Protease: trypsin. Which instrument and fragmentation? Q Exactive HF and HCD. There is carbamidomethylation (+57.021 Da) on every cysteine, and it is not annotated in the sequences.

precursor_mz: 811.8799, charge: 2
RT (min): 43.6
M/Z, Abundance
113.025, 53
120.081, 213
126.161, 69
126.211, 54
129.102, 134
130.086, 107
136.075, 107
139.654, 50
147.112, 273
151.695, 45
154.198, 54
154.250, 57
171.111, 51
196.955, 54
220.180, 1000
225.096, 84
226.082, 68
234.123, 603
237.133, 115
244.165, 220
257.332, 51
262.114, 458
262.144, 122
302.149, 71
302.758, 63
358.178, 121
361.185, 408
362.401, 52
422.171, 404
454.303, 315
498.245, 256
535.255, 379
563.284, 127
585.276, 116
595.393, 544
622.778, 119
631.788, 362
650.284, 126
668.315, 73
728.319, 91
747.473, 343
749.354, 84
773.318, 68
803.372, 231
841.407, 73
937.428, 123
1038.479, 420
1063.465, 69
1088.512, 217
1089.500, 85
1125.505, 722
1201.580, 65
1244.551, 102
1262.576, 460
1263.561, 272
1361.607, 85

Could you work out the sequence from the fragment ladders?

A neutral mass of 1621.745 Da follows from the precursor at m/z 811.8799 with charge 2+.

y series | from C-terminus | start H2O + H+ (19.018):
y1 147.112: +128.094 = K
y2 262.144: +115.032 = D
y3 422.171: +160.027 = C(+57.02)
y4 535.255: +113.084 = L/I
y5 650.284: +115.029 = D
y6 749.354: +99.070 = V
y8 937.428: +188.074 = perhaps G + M, or S + T (order unknown)
y9 1038.479: +101.051 = T
y10 1125.505: +87.026 = S
y11 1262.576: +137.071 = H
Going from the last y ion to the whole peptide (MH+): 360.18 = residues left unassigned

Here is the b series, read from the N-terminus and starting from a proton (1.007):
b2 262.114: +261.107 = perhaps F + N (order unknown)
b3 361.185: +99.071 = V
b4 498.245: +137.060 = H
b5 585.276: +87.031 = S
b 1088.512: +503.236 = residues left unassigned
b 1201.580: +113.068 = L/I
b 1361.607: +160.027 = C(+57.02)
Difference between MH+ less water and the last b ion: 243.13 = perhaps D + K, or R + S (order unknown)

What the steps support is {261.107}VHST{188.074}VDLCDK; they leave the rest open. Any L could be I.

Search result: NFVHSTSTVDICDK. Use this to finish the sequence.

261.107: NF, 261.111 by calculation
188.074: ST, 188.080 by calculation
The peptide's calculated mass is 1621.741 Da.

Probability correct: 0.99
Marked peaks: 120.081 imm. F, 129.102 y1-H2O, 130.086 y1-NH3, 147.112 y1, 225.096 int(HS), 234.123 a2, 237.133 int(VH), 262.114 b2, 262.144 y2, 361.185 b3, 422.171 y3, 498.245 b4, 535.255 y4, 585.276 b5, 622.778 y11-H2O 2+, 631.788 y11 2+, 650.284 y5, 668.315 b6-H2O, 749.354 y6, 803.372 parent-NH3 2+, 937.428 y8, 1038.479 y9, 1088.512 b10, 1125.505 y10, 1201.580 b11, 1244.551 y11-H2O, 1262.576 y11, 1361.607 b12